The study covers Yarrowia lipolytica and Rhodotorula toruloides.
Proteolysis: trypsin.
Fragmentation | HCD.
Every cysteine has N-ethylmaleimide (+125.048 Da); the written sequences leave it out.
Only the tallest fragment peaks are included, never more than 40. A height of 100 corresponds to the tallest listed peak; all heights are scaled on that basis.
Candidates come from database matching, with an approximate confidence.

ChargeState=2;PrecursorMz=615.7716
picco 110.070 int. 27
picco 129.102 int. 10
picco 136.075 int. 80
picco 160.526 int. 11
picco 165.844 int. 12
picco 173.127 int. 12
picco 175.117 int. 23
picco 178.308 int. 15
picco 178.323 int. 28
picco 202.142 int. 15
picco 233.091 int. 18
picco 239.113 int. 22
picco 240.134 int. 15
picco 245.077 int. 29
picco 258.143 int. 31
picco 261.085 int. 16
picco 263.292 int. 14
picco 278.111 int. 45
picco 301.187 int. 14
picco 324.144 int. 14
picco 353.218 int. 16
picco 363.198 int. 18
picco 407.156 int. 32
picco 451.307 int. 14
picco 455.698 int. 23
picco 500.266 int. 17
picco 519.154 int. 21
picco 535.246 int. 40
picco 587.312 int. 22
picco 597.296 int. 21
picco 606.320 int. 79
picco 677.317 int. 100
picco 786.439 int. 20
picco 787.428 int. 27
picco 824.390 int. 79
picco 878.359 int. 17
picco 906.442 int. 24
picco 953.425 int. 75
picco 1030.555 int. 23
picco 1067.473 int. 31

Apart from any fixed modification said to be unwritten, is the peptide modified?
None.

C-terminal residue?
Arginine, R.

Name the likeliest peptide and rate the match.
YNEFAAGDTSR
P(correct): 99%
Other candidates: none in contention

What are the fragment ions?
175.117 is y1, 363.198 is y3, 535.246 is y5, 677.317 is y7, 824.390 is y8, 953.425 is y9, 1067.473 is y10, 278.111 is b2, 407.156 is b3, 261.085 is b2-NH3, 136.075 is Y immonium

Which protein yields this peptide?
Exocyst complex component protein (Rt10032_c18g5975, A0A511KNJ9, Rhodotorula toruloides), residues 182 to 192 (shared; other genes: 3).